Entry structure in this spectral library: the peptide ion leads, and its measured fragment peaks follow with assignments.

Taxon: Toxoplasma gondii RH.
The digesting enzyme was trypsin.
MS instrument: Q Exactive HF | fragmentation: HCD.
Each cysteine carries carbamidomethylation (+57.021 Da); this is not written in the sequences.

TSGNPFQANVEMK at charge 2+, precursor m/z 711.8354
102.055	486	imm E
110.072	223	?
116.071	137	?
120.081	465	imm F
129.102	732	y1-H2O+
130.087	280	y1-NH3+
136.076	406	?
145.061	143	?
147.113	432	y1+
159.113	271	?
161.092	420	a2+
171.077	278	b2-H2O+
175.119	319	?
187.107	235	?
189.087	519	b2+
199.181	573	?
212.104	181	?
216.098	148	?
217.134	322	?
219.980	523	?
226.082	262	?
227.175	222	?
228.098	397	b3-H2O+
244.093	861	?
245.129	204	?
247.108	396	?
256.130	160	?
259.104	150	internal SGN
265.118	473	?
275.103	354	?
275.206	265	?
278.153	327	y2+
287.135	241	?
293.114	270	?
297.120	155	?
311.172	138	?
315.130	658	?
360.152	205	b4+
373.186	313	internal PFQ
389.184	206	y3-H2O+
404.146	173	?
407.196	200	y3+
422.157	138	?
489.341	233	?
506.264	156	y4+
532.268	276	y9++
620.308	223	y5+
657.343	167	?
676.383	343	?
687.262	155	?
691.346	476	y6+
735.479	143	?
802.380	199	y7-NH3+
819.405	384	y7+
836.406	230	?
900.424	594	?
901.426	999	?
965.452	145	?
966.463	323	?
978.572	181	?
979.554	135	?
1063.527	728	y9+
1066.497	256	?
1195.537	286	?
How sure: 99%